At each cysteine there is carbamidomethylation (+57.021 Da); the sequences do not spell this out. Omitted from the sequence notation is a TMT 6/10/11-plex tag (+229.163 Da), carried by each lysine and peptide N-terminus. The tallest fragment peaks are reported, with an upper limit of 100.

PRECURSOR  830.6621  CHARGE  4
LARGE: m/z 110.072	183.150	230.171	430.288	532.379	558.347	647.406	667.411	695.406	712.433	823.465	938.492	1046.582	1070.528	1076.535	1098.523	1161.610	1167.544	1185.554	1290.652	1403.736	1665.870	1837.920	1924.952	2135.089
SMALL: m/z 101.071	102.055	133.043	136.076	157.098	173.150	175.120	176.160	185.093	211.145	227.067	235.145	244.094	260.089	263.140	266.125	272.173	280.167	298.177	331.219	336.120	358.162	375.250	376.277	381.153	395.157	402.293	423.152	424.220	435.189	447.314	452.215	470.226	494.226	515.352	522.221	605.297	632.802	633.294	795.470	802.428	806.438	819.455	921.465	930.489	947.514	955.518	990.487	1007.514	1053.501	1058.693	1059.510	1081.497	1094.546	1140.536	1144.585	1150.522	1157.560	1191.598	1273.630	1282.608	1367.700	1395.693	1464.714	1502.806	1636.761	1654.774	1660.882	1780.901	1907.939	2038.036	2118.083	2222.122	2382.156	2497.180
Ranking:
1) TVQHQDCSPLSGDYVIEDVQGDDKR [high, 99%]
Chemical formula: C134[13C]8H225N37[15N]2O50S
Theoretical neutral mass: 3318.6192 Da
Error: +0.0 ppm
Explained intensity: 85%
Stretches of unproven order: G21-D22
Labelled peaks:
101.07  immonium Q
102.06  immonium E
110.07  immonium H
133.04  immonium C(cam)
136.08  immonium Y
157.10  SP-CO internal
175.12  y1
183.15  PL-CO internal
185.09  SP internal
211.15  PL internal
230.17  whole tag
235.15  YV-CO internal
244.09  QD internal
260.09  SGD internal
263.14  YV internal
266.13  QH internal
280.17  SPL-H2O internal
298.18  SPL internal
331.22  b1
336.12  GDY internal
358.16  IED internal
381.15  HQD internal
402.29  a2
423.15  SGDY internal
430.29  b2
435.19  GDYV internal
470.23  PLSGD internal
515.35  y2-NH3
532.38  y2
558.35  b3
632.80  b9-H2O²⁺
633.29  b9-NH3²⁺
647.41  y3
667.41  a4
695.41  b4
795.47  a5
802.43  y5-NH3
806.44  b5-NH3
819.46  y5
823.47  b5
921.47  b6-NH3
930.49  y6-NH3
938.49  b6
947.51  y6
1046.58  y7
1070.53  a7
1081.50  b7-NH3
1098.52  b7
1144.59  y8-NH3
1157.56  a8
1161.61  y8
1167.54  b8-H2O
1185.55  b8
1273.63  y9-NH3
1282.61  b9
1290.65  y9
1367.70  a10
1395.69  b10
1403.74  y10
1464.71  b11-H2O
1502.81  y11
1636.76  b13-H2O
1654.77  b13
1665.87  y12
1780.90  y13
1837.92  y14
1907.94  y15-NH3
1924.95  y15
2038.04  y16
2135.09  y17
2222.12  y18
2382.16  y19
2497.18  y20

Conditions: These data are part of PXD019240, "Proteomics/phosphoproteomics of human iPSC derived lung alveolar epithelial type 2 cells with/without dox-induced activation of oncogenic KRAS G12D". Organism of origin: Homo sapiens. Sample conditions: strain: iPSC line with NKX2-1 GFP and SFTPC tdTomato reporters; material: iPSC-derived alveolar epithelial type 2 cells; genotype: doxycycline-inducible KRAS G12D in AAVS1; extract: whole proteome; tmt mix: doxycycline vs vehicle. The digest was prepared with trypsin. The mass spectrometer used for acquisition was Q Exactive HF-X. Note that fragments of known charge are reported as if singly charged.